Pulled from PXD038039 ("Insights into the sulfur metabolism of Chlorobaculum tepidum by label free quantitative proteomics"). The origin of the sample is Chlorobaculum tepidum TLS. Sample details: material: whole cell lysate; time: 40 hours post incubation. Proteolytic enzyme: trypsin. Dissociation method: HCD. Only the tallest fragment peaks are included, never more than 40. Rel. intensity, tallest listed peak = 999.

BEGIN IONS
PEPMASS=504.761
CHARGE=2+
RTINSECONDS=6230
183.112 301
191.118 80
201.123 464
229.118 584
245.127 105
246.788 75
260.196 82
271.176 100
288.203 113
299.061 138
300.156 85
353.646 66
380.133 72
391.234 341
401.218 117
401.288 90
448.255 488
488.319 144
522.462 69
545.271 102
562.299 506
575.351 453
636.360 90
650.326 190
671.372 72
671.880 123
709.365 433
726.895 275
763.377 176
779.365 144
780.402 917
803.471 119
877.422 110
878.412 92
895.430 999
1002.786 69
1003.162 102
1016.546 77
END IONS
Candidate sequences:
1. LDAFNGPFK, confident, 99%
Monoisotopic mass: 1007.5076 Da | Intensity explained: 62% | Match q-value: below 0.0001 | Protein match: Uncharacterized protein (CT1012, Q8KDN3) | Location: 458-466 | Organism: Chlorobaculum tepidum | Observed mass: 1007.507 Da | Residues the ladder does not order: P7-K9
Explained peaks:
895.430,y8
780.402,y7
229.118,b2
562.299,y5
448.255,y4
201.123,a2
709.365,y6
391.234,y3
763.377,y7-17
877.422,y8-18
245.127,internal PF
545.271,y5-17
300.156,b3